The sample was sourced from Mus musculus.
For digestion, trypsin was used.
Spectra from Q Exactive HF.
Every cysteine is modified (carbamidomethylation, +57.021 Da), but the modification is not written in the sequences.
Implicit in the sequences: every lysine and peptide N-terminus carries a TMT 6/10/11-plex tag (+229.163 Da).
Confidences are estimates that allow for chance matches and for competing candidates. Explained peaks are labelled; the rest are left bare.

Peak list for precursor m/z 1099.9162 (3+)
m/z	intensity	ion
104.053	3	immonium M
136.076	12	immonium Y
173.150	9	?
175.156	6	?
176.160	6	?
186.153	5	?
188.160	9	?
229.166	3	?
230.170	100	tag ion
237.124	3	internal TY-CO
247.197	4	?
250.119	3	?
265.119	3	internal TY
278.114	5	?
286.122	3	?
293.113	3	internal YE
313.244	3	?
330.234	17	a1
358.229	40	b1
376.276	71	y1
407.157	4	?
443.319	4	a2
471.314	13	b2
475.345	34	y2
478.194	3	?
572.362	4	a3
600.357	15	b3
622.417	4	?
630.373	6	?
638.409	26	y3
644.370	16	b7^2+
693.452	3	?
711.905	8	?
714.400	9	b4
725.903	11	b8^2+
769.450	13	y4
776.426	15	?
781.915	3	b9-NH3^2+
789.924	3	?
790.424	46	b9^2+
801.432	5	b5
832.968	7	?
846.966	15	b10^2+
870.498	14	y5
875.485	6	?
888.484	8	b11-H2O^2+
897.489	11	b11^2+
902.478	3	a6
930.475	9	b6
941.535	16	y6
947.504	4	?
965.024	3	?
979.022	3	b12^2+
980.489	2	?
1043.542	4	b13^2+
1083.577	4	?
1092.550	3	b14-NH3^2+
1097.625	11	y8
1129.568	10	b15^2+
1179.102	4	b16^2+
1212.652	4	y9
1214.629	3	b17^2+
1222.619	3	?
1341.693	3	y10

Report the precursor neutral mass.
The calculation (m/z − 1.00728) × 3 returns 3296.727 Da.

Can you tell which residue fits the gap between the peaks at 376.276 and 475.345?
The difference is 99.069, which corresponds to valine (V), residue mass 99.068.

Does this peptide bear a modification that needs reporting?
No modifications to list.

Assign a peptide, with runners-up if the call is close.
QLENSEKYEITYEDGVATMYVK
Assignment confidence: 99%

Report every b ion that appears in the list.
b1, b2, b3, b4, b5, b6, b7, b8, b9, b10, b11, b12, b13, b15, b16 and b17.